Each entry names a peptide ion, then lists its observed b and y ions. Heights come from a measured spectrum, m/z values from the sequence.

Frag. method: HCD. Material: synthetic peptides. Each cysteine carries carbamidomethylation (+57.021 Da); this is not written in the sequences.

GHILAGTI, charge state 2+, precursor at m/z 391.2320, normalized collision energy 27
[132.102,100] [y1],[195.088,74] [b2],[233.150,17] [y2],[290.171,3] [y3]
[308.172,71] [b3],[325.685,3] [b7 2+],[421.256,33] [b4],[492.293,33] [b5]
[549.314,41] [b6],[650.362,33] [b7]

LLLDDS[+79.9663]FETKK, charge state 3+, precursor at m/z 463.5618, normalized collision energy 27
[147.113,80] [y1],[227.175,91] [b2],[275.208,7] [y2],[376.255,17] [y3]
[455.286,7] [b4],[467.700,17] [y7 2+],[505.298,9] [y4],[525.213,22] [y8 2+]
[581.755,100] [y9 2+],[638.297,34] [y10 2+],[652.366,11] [y5],[1049.419,20] [y8]

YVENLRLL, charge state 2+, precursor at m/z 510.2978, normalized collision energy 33
[132.102,6] [y1],[245.186,2] [y2],[263.139,11] [b2],[392.182,1] [b3]
[401.287,5] [y3],[514.371,6] [y4],[628.414,23] [y5],[757.457,100] [y6]
[775.410,3] [b6],[856.525,21] [y7]

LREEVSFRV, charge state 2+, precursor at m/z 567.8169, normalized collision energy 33
[118.086,23] [y1],[270.192,19] [b2],[421.256,10] [y3],[508.288,45] [y4]
[509.277,83] [b8 2+],[511.275,20] [y8 2+],[528.278,40] [b4],[607.356,30] [y5]
[627.346,34] [b5],[714.378,54] [b6],[736.399,36] [y6],[861.446,38] [b7]
[865.441,100] [y7]

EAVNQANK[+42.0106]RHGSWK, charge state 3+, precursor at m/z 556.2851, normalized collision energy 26
[147.113,2] [y1],[201.087,15] [b2],[300.155,2] [b3],[470.759,2] [y7 2+]
[477.246,2] [y4],[527.781,12] [y8 2+],[563.299,45] [y9 2+],[627.329,31] [y10 2+]
[667.832,2] [b12 2+],[684.350,100] [y11 2+],[733.884,61] [y12 2+],[760.871,3] [b13 2+]
[769.403,10] [y13 2+]